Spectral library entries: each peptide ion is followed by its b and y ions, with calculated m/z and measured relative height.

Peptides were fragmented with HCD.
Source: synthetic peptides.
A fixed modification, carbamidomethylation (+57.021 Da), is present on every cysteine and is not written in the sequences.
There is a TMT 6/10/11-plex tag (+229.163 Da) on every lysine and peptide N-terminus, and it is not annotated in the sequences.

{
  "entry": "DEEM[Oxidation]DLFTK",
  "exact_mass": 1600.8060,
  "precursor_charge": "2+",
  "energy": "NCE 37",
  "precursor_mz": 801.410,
  "ions": [[345.197, 97, "b1"], [376.276, 100, "y1"], [474.240, 68, "b2"], [477.323, 82, "y2"], [603.282, 75, "b3"], [624.392, 57, "y3"], [737.476, 87, "y4"], [750.318, 3, "b4"], [852.503, 27, "y5"], [865.345, 22, "b5"], [978.429, 5, "b6"], [1125.497, 3, "b7"]]
}

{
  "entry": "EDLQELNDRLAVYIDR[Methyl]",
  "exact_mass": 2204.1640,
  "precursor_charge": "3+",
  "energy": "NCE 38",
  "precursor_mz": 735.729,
  "ions": [[189.135, 41, "y1"], [304.162, 2, "y2"], [359.213, 29, "b1"], [417.246, 2, "y3"], [474.240, 16, "b2"], [510.303, 100, "y8^2"], [567.817, 6, "y9^2"], [580.309, 5, "y4"], [587.324, 7, "b3"], [624.838, 4, "y10^2"], [671.844, 3, "b9^2"], [679.377, 4, "y5"], [681.380, 42, "y11^2"], [715.382, 7, "b4"], [728.386, 2, "b10^2"], [745.902, 6, "y12^2"], [750.414, 100, "y6"], [763.904, 6, "b11^2"], [809.931, 7, "y13^2"], [813.438, 9, "b12^2"], [844.425, 10, "b5"], [863.499, 7, "y7"], [866.473, 46, "y14^2"], [894.970, 6, "b13^2"], [923.987, 12, "y15^2"], [951.512, 2, "b14^2"], [957.509, 2, "b6"], [1009.026, 11, "b15^2"], [1019.600, 3, "y8"], [1071.552, 6, "b7"], [1186.579, 3, "b8"]]
}

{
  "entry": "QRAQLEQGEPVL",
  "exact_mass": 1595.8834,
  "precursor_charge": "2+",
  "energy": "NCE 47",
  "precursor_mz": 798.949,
  "ions": [[132.102, 8, "y1"], [231.170, 51, "y2"], [328.223, 27, "y3"], [358.229, 56, "b1"], [478.280, 100, "b6^2"], [514.330, 30, "b2"], [542.309, 70, "b7^2"], [570.820, 56, "b8^2"], [585.367, 40, "b3"], [635.341, 21, "b9^2"], [683.867, 5, "b10^2"], [713.426, 30, "b4"], [826.510, 13, "b5"], [884.472, 6, "y8"], [955.552, 54, "b6"], [1083.611, 11, "b7"], [1140.632, 19, "b8"], [1269.675, 11, "b9"]]
}

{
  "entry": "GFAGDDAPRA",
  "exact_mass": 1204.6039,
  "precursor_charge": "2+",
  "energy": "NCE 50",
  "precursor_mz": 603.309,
  "ions": [[246.156, 7, "y2"], [287.192, 43, "b1"], [343.209, 100, "y3"], [414.246, 87, "y4"], [434.260, 35, "b2"], [505.297, 20, "b3"], [529.273, 16, "y5"], [562.319, 14, "b4"], [677.346, 28, "b5"], [701.321, 4, "y7"], [772.358, 2, "y8"], [792.373, 48, "b6"], [863.410, 3, "b7"]]
}

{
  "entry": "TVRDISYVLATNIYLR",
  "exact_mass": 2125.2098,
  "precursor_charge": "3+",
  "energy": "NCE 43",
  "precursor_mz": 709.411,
  "ions": [[175.119, 100, "y1"], [288.203, 14, "y2"], [293.697, 13, "b3^2"], [331.218, 12, "b1"], [351.211, 69, "b4^2"], [407.753, 4, "b5^2"], [430.286, 12, "b2"], [451.266, 49, "y3"], [532.801, 57, "b7^2"], [564.350, 13, "y4"], [582.335, 69, "b8^2"], [586.387, 4, "b3"], [638.877, 55, "b9^2"], [674.395, 41, "b10^2"], [678.393, 20, "y5"], [701.414, 7, "b4"], [724.919, 18, "b11^2"], [779.441, 32, "y6"], [781.941, 19, "b12^2"], [838.483, 4, "b13^2"], [850.478, 54, "y7"], [898.507, 2, "y15^2"], [901.530, 7, "b6"], [963.562, 43, "y8"], [976.556, 5, "b15^2"], [1062.631, 15, "y9"], [1064.594, 13, "b7"], [1163.662, 11, "b8"], [1225.694, 4, "y10"], [1312.726, 6, "y11"], [1425.810, 4, "y12"]]
}

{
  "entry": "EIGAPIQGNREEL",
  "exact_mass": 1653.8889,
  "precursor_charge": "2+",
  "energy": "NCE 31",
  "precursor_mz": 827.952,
  "ions": [[132.102, 2, "y1"], [359.213, 93, "b1"], [472.297, 52, "b2"], [529.318, 37, "b3"], [546.288, 7, "y4"], [600.355, 100, "b4"], [633.362, 29, "b10^2"], [660.331, 3, "y5"], [697.408, 7, "b5"], [697.883, 24, "b11^2"], [717.353, 16, "y6"], [762.404, 64, "b12^2"], [810.492, 41, "b6"], [845.411, 11, "y7"], [938.551, 25, "b7"], [995.572, 5, "b8"], [1055.548, 55, "y9"], [1109.615, 7, "b9"], [1126.585, 11, "y10"], [1183.607, 46, "y11"], [1296.691, 37, "y12"]]
}

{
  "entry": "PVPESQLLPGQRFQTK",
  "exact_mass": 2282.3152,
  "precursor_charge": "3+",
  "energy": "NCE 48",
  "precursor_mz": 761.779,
  "ions": [[327.223, 15, "b1"], [376.276, 50, "y1"], [426.291, 100, "b2"], [477.323, 21, "y2"], [595.846, 4, "y8^2"], [605.382, 12, "y3"], [652.387, 26, "b4"], [739.419, 16, "b5"], [867.477, 22, "b6"], [929.523, 4, "y14^2"], [980.561, 5, "b7"], [1093.632, 4, "y7"], [1190.684, 9, "y8"]]
}

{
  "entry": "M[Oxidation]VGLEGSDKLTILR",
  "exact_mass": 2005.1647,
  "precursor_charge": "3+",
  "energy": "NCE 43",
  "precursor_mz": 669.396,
  "ions": [[175.119, 100, "y1"], [288.203, 10, "y2"], [377.206, 11, "b1"], [401.287, 8, "y3"], [476.274, 3, "b2"], [486.842, 54, "y6^2"], [502.335, 9, "y4"], [533.295, 7, "b3"], [544.355, 7, "y7^2"], [587.871, 2, "y8^2"], [615.419, 6, "y5"], [616.382, 19, "y9^2"], [646.380, 4, "b4"], [680.904, 7, "y10^2"], [696.384, 2, "b9^2"], [737.446, 5, "y11^2"], [765.956, 13, "y12^2"], [803.450, 2, "b11^2"], [972.677, 4, "y6"], [1231.757, 4, "y9"], [1360.800, 3, "y10"], [1629.974, 2, "y13"]]
}

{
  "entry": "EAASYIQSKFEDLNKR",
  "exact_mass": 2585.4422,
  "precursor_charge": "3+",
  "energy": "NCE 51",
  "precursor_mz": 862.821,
  "ions": [[175.119, 45, "y1"], [359.213, 100, "b1"], [430.250, 63, "b2"], [501.287, 54, "b3"], [502.290, 7, "y6^2"], [532.377, 9, "y2"], [588.319, 58, "b4"], [646.420, 4, "y3"], [751.382, 19, "b5"], [759.504, 20, "y4"], [864.466, 6, "b6"], [874.531, 6, "y5"], [992.525, 3, "b7"]]
}

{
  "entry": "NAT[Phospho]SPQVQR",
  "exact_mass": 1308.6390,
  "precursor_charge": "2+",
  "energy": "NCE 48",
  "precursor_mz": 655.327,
  "ions": [[175.119, 100, "y1"], [303.178, 21, "y2"], [344.213, 84, "b1"], [402.246, 11, "y3"], [415.250, 40, "b2"], [530.305, 3, "y4"], [627.357, 31, "y5"], [714.389, 22, "y6"]]
}

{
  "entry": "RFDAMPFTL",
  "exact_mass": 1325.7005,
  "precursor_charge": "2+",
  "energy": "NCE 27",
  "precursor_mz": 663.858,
  "ions": [[132.102, 2, "y1"], [233.150, 26, "y2"], [425.726, 24, "b5^2"], [474.252, 23, "b6^2"], [477.271, 37, "y4"], [547.786, 50, "b7^2"], [598.310, 100, "b8^2"], [608.311, 3, "y5"], [648.367, 19, "b3"], [719.404, 5, "b4"], [850.444, 44, "b5"], [1094.565, 22, "b7"]]
}

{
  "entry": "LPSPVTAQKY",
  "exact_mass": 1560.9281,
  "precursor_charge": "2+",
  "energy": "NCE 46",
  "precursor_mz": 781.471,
  "ions": [[343.254, 100, "b1"], [440.307, 12, "b2"], [527.339, 23, "b3"], [539.339, 56, "y2"], [667.398, 31, "y3"], [723.460, 8, "b5"], [738.435, 40, "y4"], [824.508, 8, "b6"], [839.482, 45, "y5"], [895.545, 3, "b7"], [938.551, 10, "y6"], [1023.604, 3, "b8"], [1035.604, 23, "y7"], [1122.636, 5, "y8"], [1219.688, 14, "y9"]]
}

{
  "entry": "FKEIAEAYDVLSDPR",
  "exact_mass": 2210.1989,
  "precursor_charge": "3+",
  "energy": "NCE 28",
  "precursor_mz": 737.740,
  "ions": [[175.119, 4, "y1"], [272.172, 100, "y2"], [367.752, 1, "b2^2"], [432.273, 6, "b3^2"], [474.231, 2, "y4"], [488.815, 7, "b4^2"], [524.334, 5, "b5^2"], [587.315, 2, "y5"], [588.855, 10, "b6^2"], [624.374, 10, "b7^2"], [686.383, 6, "y6"], [705.905, 8, "b8^2"], [763.419, 28, "b9^2"], [801.410, 2, "y7"], [812.953, 12, "b10^2"], [869.495, 6, "b11^2"], [913.011, 1, "b12^2"], [964.473, 2, "y8"], [970.524, 41, "b13^2"]]
}